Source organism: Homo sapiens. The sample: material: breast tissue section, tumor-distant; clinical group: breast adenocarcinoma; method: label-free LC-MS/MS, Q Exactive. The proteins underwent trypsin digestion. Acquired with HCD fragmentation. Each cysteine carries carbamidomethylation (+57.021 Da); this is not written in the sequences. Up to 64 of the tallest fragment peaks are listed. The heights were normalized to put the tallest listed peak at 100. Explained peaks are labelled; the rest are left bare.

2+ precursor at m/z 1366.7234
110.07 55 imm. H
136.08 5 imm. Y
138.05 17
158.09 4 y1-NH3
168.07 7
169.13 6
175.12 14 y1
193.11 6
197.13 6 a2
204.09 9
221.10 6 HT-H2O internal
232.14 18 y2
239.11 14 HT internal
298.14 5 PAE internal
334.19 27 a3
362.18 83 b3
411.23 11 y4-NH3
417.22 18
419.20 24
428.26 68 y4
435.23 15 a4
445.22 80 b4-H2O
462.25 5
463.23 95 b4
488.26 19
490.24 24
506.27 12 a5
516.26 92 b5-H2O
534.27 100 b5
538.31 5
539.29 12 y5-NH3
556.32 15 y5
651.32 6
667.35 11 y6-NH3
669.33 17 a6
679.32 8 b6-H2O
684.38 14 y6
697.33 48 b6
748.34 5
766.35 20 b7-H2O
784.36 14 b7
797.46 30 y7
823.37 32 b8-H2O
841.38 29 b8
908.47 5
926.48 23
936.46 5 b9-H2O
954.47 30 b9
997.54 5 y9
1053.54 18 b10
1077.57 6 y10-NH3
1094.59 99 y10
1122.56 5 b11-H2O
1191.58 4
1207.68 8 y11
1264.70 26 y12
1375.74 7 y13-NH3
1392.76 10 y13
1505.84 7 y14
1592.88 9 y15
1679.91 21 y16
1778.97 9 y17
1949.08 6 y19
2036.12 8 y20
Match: [Gln->pyro-Glu]-QLHTAYSGLVSSLQGLPAELQQPVGR
Match probability: 0.99
Mods: cyclisation to pyroglutamate on the N-terminus | Molecular formula: C121H194N34O38 | Backbone bonds with an ion: 21 of 25 | Protein: Perilipin-4 (PLIN4, Q96Q06) | Location: 1279-1304